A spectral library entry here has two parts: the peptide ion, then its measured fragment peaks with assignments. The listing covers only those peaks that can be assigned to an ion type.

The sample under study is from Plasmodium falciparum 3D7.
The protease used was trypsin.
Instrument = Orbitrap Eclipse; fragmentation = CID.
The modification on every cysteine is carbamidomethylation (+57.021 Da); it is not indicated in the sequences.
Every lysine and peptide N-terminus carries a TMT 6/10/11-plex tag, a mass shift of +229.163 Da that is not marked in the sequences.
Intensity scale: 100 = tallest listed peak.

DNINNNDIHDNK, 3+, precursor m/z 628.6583
230.170 (12) <cleaved tag>,
251.150 (11) <IH internal>,
371.705 (77) <y4++>,
376.275 (19) <y1+>,
428.247 (65) <y5++>,
490.318 (63) <y2+>,
572.323 (12) <b3+>,
605.345 (86) <y3+>,
622.651 (19) <precursor-H2O+++>,
622.983 (35) <precursor-NH3+++>,
640.314 (15) <b9++>,
686.370 (23) <b4+>,
689.313 (9) <b10-NH3++>,
697.828 (33) <b10++>,
742.404 (54) <y4+>,
770.388 (10) <y11++>,
800.410 (9) <b5+>,
1012.453 (14) <b7-NH3+>,
1029.478 (100) <b7+>,
1142.563 (53) <b8+>
Conf.: confident, 99%

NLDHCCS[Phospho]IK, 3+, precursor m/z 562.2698
230.170 (11) <cleaved tag>,
355.196 (13) <b4++>,
376.276 (100) <y1+>,
435.211 (43) <b5++>,
439.726 (13) <y5-H3PO4++>,
488.714 (13) <y5++>,
489.360 (20) <y2+>,
506.221 (6) <b6-H2O++>,
508.255 (15) <y6-H3PO4++>,
515.226 (35) <b6++>,
549.737 (32) <b7-H3PO4++>,
558.382 (35) <y3-H3PO4+>,
572.325 (27) <b3+>,
606.279 (28) <b8-H3PO4++>,
656.359 (5) <y3+>,
709.383 (41) <b4+>,
718.412 (16) <y4-H3PO4+>,
816.389 (4) <y4+>
Conf.: confident, 99%